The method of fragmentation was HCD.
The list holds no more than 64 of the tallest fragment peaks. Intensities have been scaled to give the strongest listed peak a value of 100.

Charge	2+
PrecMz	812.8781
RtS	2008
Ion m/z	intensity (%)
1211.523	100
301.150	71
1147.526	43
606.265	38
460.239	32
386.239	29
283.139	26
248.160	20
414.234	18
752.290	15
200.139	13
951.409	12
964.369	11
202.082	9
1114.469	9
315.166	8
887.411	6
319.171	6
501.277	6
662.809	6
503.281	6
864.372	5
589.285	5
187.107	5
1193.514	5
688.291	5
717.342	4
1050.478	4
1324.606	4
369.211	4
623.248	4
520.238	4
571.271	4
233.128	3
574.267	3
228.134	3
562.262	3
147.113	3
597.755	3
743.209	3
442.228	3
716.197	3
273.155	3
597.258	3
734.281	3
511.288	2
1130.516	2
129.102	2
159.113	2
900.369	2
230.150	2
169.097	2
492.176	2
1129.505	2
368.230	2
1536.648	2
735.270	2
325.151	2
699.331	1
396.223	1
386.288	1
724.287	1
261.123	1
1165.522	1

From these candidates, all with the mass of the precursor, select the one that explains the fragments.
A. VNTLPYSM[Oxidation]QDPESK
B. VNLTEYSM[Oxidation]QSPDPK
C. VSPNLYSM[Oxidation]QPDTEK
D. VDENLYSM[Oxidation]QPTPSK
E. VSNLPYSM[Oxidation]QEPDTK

E, namely VSNLPYSM[Oxidation]QEPDTK.

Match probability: 0.99
Ion assignments: 129.102 y1-H2O, 147.113 y1, 159.113 a2, 169.097 b2-H2O, 187.107 b2, 200.139 NL-CO internal, 202.082 SN internal, 228.134 NL internal, 230.150 y2-H2O, 233.128 PY-CO internal, 248.160 y2, 261.123 PY internal, 273.155 a3, 283.139 b3-H2O, 301.150 b3, 315.166 SNL internal, 386.239 a4, 396.223 b4-H2O, 414.234 b4, 442.228 y4-H2O, 460.239 y4, 492.176 SM[Oxidation]QE internal, 511.288 b5, 571.271 y5-H2O, 574.267 y10-CH4SO^2, 589.285 y5, 597.258 y10-H2O^2, 597.755 y10-NH3^2, 606.265 y10^2, 623.248 PYSM[Oxidation]Q internal, 662.809 y11^2, 699.331 y6-H2O, 717.342 y6, 752.290 PYSM[Oxidation]QE internal, 864.372 y7, 887.411 y8-CH4SO, 951.409 y8, 1050.478 y9-CH4SO, 1114.469 y9, 1147.526 y10-CH4SO, 1165.522 b10, 1193.514 y10-H2O, 1211.523 y10, 1324.606 y11